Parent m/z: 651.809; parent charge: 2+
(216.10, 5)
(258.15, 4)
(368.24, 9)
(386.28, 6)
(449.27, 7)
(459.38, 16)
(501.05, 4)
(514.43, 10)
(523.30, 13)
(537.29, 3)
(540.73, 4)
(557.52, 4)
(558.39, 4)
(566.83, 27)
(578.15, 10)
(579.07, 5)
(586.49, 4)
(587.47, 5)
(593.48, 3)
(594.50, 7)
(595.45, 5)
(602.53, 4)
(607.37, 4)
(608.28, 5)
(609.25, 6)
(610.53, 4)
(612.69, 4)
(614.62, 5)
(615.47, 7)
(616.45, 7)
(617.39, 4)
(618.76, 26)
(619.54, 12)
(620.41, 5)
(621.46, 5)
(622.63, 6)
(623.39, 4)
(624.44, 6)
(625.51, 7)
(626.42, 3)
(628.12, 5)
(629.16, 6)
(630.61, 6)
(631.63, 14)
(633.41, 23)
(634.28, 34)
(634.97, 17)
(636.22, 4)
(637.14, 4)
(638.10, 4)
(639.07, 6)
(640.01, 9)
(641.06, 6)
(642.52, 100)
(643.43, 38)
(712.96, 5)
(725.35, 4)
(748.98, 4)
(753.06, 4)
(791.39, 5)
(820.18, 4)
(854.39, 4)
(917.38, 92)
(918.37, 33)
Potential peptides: {"GLSQPNQEC(pam)QK": "leaning, 70%", "other": "doubtful, 30%"}
Measured neutral mass: 1301.603 Da
Peak identities:
b_4-H2O 368.24
b_4 386.28
y_3 449.27
y_7^2 459.38
y_8-H2O^2 514.43
y_8^2 523.30
y_9^2 566.83
y_4 578.15
y_4 iso1 579.07
precursor-H2O^2 642.52
b_7 725.35
b_8 854.39
y_7 917.38
y_7 iso1 918.37

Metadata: Sample species: Magallana gigas. Experimental condition: material: gill mitochondria; extract: phosphoprotein-enriched mitochondrial proteins. Digestion: trypsin. These are CID spectra. Fragment m/z values are accurate only to about 0.5.